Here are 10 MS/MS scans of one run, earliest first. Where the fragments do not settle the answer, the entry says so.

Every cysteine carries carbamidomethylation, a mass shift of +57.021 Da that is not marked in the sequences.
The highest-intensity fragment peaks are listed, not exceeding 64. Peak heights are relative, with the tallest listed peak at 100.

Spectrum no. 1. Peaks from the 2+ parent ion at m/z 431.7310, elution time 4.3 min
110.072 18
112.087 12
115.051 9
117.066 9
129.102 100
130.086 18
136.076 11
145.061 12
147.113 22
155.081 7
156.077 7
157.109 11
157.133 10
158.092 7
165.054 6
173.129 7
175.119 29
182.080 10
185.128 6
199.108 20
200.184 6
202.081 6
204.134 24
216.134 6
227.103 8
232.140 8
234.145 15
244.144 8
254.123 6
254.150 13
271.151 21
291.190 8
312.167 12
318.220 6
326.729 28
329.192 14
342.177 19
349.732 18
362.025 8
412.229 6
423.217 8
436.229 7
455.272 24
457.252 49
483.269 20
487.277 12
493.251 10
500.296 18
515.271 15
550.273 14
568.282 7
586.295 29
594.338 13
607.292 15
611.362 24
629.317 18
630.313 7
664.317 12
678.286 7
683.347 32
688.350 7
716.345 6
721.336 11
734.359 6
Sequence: RNPFNSK
ID confidence: 95%
Also possible: none close
Modifications: none; Theoretical neutral mass: 861.4457 Da; Measured neutral mass: 861.447 Da
Marked peaks:
| m/z | ion |
|---|---|
| 112.087 | imm(R-NH3) |
| 129.102 | y1-H2O |
| 130.086 | y1-NH3 |
| 147.113 | y1 |
| 216.134 | y2-H2O |
| 234.145 | y2 |
| 254.123 | b2-NH3 |
| 271.151 | b2 |
| 423.217 | parent-NH3 2+ |
| 487.277 | a4 |
| 515.271 | b4 |
| 629.317 | b5 |
| 688.350 | a6 |
| 716.345 | b6 |

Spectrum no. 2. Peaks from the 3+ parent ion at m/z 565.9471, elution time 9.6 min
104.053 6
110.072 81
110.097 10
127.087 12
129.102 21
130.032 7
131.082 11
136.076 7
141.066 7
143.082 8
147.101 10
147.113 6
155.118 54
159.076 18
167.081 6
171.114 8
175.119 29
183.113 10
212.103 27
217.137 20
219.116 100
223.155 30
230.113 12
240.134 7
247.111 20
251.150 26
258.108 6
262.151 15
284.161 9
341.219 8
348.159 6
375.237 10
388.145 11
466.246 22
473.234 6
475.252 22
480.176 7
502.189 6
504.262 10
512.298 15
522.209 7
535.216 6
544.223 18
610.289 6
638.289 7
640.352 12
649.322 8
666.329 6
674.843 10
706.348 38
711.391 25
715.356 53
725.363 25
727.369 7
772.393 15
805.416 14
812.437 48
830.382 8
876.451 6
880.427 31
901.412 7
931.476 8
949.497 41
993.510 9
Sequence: M[+15.9949]VTGDNIHTAQHISR
ID confidence: 99%
Also possible: none close
Modifications: oxidation on M1; Theoretical neutral mass: 1694.8159 Da; Measured neutral mass: 1694.819 Da
Marked peaks:
| m/z | ion |
|---|---|
| 104.053 | imm(M) |
| 110.072 | imm(H) |
| 131.082 | int. TG-CO |
| 141.066 | int. TG-H2O |
| 159.076 | int. TG |
| 175.119 | y1 |
| 183.113 | b2-CH4SO |
| 219.116 | a2 |
| 223.155 | int. IH-CO |
| 247.111 | b2 |
| 251.150 | int. IH |
| 262.151 | y2 |
| 284.161 | b3-CH4SO |
| 348.159 | b3 |
| 375.237 | y3 |
| 388.145 | int. TGDN |
| 466.246 | y8-H2O 2+ |
| 475.252 | y8 2+ |
| 512.298 | y4 |
| 640.352 | y5 |
| 666.329 | y12-NH3 2+ |
| 674.843 | y12 2+ |
| 711.391 | y6 |
| 725.363 | y13 2+ |
| 812.437 | y7 |
| 949.497 | y8 |

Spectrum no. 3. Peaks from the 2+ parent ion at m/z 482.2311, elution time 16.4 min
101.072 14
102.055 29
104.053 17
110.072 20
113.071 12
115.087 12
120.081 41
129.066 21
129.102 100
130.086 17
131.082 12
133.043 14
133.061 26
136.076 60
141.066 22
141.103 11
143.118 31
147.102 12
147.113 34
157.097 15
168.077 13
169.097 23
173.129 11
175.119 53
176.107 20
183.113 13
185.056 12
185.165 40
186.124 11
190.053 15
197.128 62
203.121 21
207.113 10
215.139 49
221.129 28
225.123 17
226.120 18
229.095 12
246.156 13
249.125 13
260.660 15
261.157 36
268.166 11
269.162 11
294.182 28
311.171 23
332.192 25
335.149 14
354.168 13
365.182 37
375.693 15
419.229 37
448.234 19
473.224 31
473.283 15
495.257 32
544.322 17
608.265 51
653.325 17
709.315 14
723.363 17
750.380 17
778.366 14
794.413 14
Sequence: QGGICICR
ID confidence: 90%
Also possible: none close
Modifications: only the fixed ones; Theoretical neutral mass: 962.4426 Da; Measured neutral mass: 962.448 Da
Marked peaks:
| m/z | ion |
|---|---|
| 101.072 | a1 |
| 133.043 | imm(C(cam)) |
| 168.077 | b2-H2O |
| 175.119 | y1 |
| 335.149 | y2 |
| 448.234 | y3 |
| 473.224 | parent-H2O 2+ |
| 608.265 | y4 |
| 778.366 | y6 |

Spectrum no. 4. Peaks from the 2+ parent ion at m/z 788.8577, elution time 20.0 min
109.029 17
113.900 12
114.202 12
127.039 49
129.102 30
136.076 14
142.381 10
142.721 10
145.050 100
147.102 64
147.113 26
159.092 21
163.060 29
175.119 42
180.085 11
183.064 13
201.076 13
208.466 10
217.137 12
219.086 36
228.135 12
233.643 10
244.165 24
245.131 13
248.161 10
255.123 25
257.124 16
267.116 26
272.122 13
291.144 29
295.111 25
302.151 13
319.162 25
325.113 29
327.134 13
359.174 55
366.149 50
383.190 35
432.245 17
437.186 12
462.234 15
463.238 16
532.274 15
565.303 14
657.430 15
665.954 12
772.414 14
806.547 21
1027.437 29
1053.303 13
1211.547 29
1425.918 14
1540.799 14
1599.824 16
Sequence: M[+15.9949]FAALDGGHEGGSSPK
ID confidence: 90%
Also possible: none close
Modifications: oxidation on M1; Theoretical neutral mass: 1575.6988 Da; Measured neutral mass: 1575.701 Da
Marked peaks:
| m/z | ion |
|---|---|
| 129.102 | y1-H2O |
| 147.113 | y1 |
| 244.165 | y2 |
| 267.116 | a2 |
| 295.111 | b2 |
| 302.151 | b3-CH4SO |
| 366.149 | b3 |
| 437.186 | b4 |
| 532.274 | y6 |
| 1027.437 | y11 |

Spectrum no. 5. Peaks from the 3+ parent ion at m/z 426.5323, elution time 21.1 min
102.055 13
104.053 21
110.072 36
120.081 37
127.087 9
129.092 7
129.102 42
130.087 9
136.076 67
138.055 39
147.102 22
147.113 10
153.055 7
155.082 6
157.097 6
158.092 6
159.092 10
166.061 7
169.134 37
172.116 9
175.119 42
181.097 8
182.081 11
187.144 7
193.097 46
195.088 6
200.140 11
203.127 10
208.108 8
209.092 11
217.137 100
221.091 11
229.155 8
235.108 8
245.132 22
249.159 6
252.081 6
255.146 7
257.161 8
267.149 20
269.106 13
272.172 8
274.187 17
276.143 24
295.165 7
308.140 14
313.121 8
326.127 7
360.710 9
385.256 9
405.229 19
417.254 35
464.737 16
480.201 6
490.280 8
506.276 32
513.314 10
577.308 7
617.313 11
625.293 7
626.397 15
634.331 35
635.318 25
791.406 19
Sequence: AMM[+15.9949]HGVETMVR
ID confidence: 65%
Also possible: AM[+15.9949]MHGVETMVR (35%)
The doubt is over which residue is modified.
Measured neutral mass: 1276.575 Da
Marked peaks (best match):
| m/z | ion |
|---|---|
| 102.055 | imm(E) |
| 104.053 | imm(M) |
| 110.072 | imm(H) |
| 158.092 | y1-NH3 |
| 175.119 | y1 |
| 257.161 | y2-NH3 |
| 274.187 | y2 |
| 405.229 | y3 |
| 464.737 | y8 2+ |
| 480.201 | b5-CH4SO |
| 506.276 | y4 |
| 617.313 | y5-H2O |
| 635.318 | y5 |
| 791.406 | y7 |

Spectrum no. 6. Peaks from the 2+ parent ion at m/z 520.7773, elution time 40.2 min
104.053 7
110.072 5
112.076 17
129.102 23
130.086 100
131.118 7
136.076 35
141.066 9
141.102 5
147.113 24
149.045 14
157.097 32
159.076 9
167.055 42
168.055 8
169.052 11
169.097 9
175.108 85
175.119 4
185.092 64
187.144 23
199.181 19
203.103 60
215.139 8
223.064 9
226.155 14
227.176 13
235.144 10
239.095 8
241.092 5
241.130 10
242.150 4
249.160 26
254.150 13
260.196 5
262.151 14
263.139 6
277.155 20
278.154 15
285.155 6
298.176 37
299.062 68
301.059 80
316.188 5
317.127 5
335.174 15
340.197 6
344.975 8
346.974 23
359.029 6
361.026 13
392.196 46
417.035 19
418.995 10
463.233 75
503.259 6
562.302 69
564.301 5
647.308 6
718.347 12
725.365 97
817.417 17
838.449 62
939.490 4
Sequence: TTLYVAGGMK
ID confidence: 99%
Also possible: none close
Modifications: none; Theoretical neutral mass: 1039.5372 Da; Measured neutral mass: 1039.540 Da
Marked peaks:
| m/z | ion |
|---|---|
| 104.053 | imm(M) |
| 129.102 | y1-H2O |
| 130.086 | y1-NH3 |
| 136.076 | imm(Y) |
| 147.113 | y1 |
| 175.108 | a2 |
| 185.092 | b2-H2O |
| 187.144 | int. TL-CO |
| 203.103 | b2 |
| 215.139 | int. TL |
| 235.144 | int. YV-CO |
| 249.160 | int. LY-CO |
| 263.139 | int. YV |
| 277.155 | int. LY |
| 278.154 | y2 |
| 285.155 | int. VAGG |
| 298.176 | b3-H2O |
| 316.188 | b3 |
| 317.127 | int. AGGM |
| 335.174 | y3 |
| 392.196 | y4 |
| 463.233 | y5 |
| 562.302 | y6 |
| 725.365 | y7 |
| 838.449 | y8 |
| 939.490 | y9 |

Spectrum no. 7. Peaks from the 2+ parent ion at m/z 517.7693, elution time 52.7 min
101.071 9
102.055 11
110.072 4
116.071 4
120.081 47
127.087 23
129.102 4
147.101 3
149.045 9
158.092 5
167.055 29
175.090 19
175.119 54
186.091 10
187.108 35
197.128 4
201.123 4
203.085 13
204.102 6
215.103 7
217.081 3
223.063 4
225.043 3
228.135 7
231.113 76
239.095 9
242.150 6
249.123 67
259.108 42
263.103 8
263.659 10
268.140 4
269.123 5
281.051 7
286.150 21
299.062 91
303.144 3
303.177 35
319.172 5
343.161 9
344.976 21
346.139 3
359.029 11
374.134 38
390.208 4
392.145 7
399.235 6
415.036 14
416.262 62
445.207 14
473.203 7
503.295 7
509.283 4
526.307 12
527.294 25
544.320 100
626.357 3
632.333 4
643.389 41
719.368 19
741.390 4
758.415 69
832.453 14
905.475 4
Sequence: EFDVQIQR
ID confidence: 99%
Also possible: none close
Modifications: none; Theoretical neutral mass: 1033.5193 Da; Measured neutral mass: 1033.524 Da
Marked peaks:
| m/z | ion |
|---|---|
| 101.071 | imm(Q) |
| 102.055 | a1 |
| 120.081 | imm(F) |
| 158.092 | y1-NH3 |
| 175.119 | y1 |
| 187.108 | int. DV-CO |
| 215.103 | int. DV |
| 228.135 | int. VQ |
| 242.150 | int. QI |
| 249.123 | a2 |
| 259.108 | b2-H2O |
| 263.103 | int. FD |
| 286.150 | y2-NH3 |
| 303.177 | y2 |
| 343.161 | int. DVQ |
| 374.134 | b3-H2O |
| 392.145 | b3 |
| 399.235 | y3-NH3 |
| 416.262 | y3 |
| 473.203 | b4-H2O |
| 526.307 | y4-H2O |
| 527.294 | y4-NH3 |
| 544.320 | y4 |
| 626.357 | y5-NH3 |
| 643.389 | y5 |
| 741.390 | y6-NH3 |
| 758.415 | y6 |

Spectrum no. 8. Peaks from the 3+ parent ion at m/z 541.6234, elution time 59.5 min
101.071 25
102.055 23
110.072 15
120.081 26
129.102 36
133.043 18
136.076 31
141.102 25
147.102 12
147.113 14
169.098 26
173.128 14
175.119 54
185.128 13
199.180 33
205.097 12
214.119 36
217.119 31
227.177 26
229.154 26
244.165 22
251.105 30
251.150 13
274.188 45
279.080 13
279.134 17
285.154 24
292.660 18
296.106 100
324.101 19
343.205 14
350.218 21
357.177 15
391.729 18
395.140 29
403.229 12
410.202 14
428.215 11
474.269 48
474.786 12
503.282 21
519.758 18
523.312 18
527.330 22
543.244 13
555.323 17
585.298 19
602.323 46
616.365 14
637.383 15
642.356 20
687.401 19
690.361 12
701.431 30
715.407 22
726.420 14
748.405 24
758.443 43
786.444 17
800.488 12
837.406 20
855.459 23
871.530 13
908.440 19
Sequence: IHVQETEALQAEVR
ID confidence: 99%
Also possible: none close
Modifications: none; Theoretical neutral mass: 1621.8424 Da; Measured neutral mass: 1621.848 Da
Marked peaks:
| m/z | ion |
|---|---|
| 101.071 | imm(Q) |
| 102.055 | imm(E) |
| 110.072 | imm(H) |
| 175.119 | y1 |
| 251.150 | b2 |
| 274.188 | y2 |
| 292.660 | y5-H2O 2+ |
| 350.218 | b3 |
| 357.177 | int. VQE |
| 403.229 | y3 |
| 410.202 | b7-H2O 2+ |
| 428.215 | int. QAEV |
| 474.269 | y4 |
| 585.298 | y5-NH3 |
| 602.323 | y5 |
| 690.361 | b6-H2O |
| 715.407 | y6 |
| 786.444 | y7 |
| 837.406 | b7 |
| 908.440 | b8 |

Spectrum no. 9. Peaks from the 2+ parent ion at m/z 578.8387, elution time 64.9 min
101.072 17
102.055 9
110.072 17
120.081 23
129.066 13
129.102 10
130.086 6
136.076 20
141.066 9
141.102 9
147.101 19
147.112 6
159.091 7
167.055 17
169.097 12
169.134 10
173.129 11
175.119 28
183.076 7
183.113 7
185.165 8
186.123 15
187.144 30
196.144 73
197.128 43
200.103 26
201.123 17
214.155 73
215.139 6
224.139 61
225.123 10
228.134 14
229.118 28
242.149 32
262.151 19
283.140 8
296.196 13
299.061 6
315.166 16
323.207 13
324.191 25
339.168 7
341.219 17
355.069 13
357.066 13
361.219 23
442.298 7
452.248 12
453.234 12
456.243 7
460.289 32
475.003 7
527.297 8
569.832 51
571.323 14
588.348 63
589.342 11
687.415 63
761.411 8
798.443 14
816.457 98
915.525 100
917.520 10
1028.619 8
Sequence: QLVEVQVVSR
ID confidence: 99%
Also possible: none close
Modifications: none; Theoretical neutral mass: 1155.6612 Da; Measured neutral mass: 1155.663 Da
Marked peaks:
| m/z | ion |
|---|---|
| 101.072 | a1 |
| 102.055 | imm(E) |
| 175.119 | y1 |
| 201.123 | int. VE-CO |
| 214.155 | a2 |
| 224.139 | b2-H2O |
| 225.123 | b2-NH3 |
| 228.134 | int. VQ |
| 229.118 | int. VE |
| 242.149 | b2 |
| 262.151 | y2 |
| 323.207 | b3-H2O |
| 324.191 | b3-NH3 |
| 341.219 | b3 |
| 361.219 | y3 |
| 452.248 | b4-H2O |
| 453.234 | b4-NH3 |
| 456.243 | int. VEVQ |
| 460.289 | y4 |
| 569.832 | parent-H2O 2+ |
| 571.323 | y5-NH3 |
| 588.348 | y5 |
| 687.415 | y6 |
| 798.443 | y7-H2O |
| 816.457 | y7 |
| 915.525 | y8 |
| 1028.619 | y9 |

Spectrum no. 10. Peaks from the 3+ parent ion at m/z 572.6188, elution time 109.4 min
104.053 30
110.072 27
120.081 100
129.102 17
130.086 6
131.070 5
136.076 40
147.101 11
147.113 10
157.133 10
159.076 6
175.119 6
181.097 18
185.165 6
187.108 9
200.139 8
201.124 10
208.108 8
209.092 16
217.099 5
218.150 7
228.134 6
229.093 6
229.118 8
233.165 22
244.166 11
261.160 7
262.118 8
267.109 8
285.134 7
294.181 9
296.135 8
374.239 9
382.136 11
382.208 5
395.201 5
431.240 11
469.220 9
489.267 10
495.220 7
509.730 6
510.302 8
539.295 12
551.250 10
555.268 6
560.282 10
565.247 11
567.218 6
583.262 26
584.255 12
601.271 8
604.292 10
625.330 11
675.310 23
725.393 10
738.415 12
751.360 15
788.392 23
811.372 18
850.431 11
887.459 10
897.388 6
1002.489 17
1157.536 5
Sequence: QPFNNIDVLDEHFK
ID confidence: 99%
Also possible: none close
Modifications: none; Theoretical neutral mass: 1714.8315 Da; Measured neutral mass: 1714.835 Da
Marked peaks:
| m/z | ion |
|---|---|
| 110.072 | imm(H) |
| 120.081 | imm(F) |
| 129.102 | y1-H2O |
| 130.086 | y1-NH3 |
| 147.113 | y1 |
| 200.139 | int. NI-CO |
| 201.124 | int. ID-CO |
| 208.108 | b2-H2O |
| 209.092 | b2-NH3 |
| 228.134 | int. NI |
| 229.093 | int. NN |
| 229.118 | int. ID |
| 262.118 | int. FN |
| 267.109 | int. EH |
| 285.134 | int. HF |
| 294.181 | y2 |
| 382.136 | int. DEH |
| 431.240 | y3 |
| 469.220 | b4-H2O |
| 495.220 | int. LDEH |
| 560.282 | y4 |
| 583.262 | b5-H2O |
| 601.271 | b5 |
| 675.310 | y5 |
| 788.392 | y6 |
| 811.372 | b7-H2O |
| 887.459 | y7 |
| 1002.489 | y8 |

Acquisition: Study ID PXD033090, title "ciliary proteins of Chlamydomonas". The specimen is from Chlamydomonas reinhardtii. Sample details: strain: 21gr (CC-1690, mt+); genotype: wild type; material: cilia. The sample was digested using trypsin. These are HCD spectra acquired on Q Exactive HF.